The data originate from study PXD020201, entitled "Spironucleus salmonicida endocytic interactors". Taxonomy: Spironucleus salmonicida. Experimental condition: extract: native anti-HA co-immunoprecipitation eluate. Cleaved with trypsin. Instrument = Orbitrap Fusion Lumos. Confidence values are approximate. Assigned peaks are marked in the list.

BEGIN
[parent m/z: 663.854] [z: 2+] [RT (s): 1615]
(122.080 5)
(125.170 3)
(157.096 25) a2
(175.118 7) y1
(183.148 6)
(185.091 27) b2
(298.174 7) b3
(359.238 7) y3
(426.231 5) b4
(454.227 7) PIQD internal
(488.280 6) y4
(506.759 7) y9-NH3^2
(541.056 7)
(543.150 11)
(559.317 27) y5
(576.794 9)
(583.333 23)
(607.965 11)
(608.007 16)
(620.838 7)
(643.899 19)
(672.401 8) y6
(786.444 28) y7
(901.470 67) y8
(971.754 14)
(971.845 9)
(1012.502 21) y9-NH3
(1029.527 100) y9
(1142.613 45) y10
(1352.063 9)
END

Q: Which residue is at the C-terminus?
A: Arginine, R.

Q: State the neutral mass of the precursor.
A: Neutral mass = 2 × (m/z − 1.00728) = 1325.693 Da.

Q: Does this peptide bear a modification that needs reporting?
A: None.

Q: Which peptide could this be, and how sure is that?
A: {"SPIQDNLAELAR": "99%"}